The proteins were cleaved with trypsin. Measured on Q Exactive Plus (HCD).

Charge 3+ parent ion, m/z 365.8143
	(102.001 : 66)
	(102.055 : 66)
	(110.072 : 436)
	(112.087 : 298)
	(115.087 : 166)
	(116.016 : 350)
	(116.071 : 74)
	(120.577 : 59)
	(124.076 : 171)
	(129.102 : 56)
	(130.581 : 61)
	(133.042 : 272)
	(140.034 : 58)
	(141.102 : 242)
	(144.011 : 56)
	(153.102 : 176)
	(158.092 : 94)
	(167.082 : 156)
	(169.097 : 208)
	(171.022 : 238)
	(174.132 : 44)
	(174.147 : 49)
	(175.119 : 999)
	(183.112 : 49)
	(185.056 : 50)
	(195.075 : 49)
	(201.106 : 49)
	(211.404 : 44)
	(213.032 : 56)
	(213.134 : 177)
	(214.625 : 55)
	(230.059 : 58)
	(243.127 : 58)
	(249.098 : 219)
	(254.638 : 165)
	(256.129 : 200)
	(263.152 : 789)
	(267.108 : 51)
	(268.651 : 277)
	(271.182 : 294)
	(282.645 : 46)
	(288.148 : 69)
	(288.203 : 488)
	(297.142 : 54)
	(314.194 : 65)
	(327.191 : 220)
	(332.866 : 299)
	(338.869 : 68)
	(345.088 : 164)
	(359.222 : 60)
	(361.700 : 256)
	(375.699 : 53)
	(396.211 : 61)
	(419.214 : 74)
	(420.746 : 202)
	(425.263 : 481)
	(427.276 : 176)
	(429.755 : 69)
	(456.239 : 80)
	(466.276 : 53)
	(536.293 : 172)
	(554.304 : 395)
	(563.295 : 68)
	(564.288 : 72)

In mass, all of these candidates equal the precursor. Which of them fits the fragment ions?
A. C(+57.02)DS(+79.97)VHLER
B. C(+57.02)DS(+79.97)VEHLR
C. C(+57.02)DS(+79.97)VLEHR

B - C(+57.02)DS(+79.97)VEHLR. Tally of matched b and y ions: 3 for A, 6 for B and 3 for C.

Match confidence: near certain, 99%
Peaks accounted for:
- imm. E, 102.055
- imm. H, 110.072
- imm. R-NH3, 112.087
- a1, 133.042
- y1-NH3, 158.092
- y1, 175.119
- y3(2+), 213.134
- int. EH-H2O, 249.098
- int. EH, 267.108
- y4-H2O(2+), 268.651
- y2, 288.203
- y5(2+), 327.191
- b3-H3PO4, 345.088
- y6-H3PO4(2+), 361.700
- y7-H3PO4(2+), 419.214
- y3, 425.263
- y4-H2O, 536.293
- y4, 554.304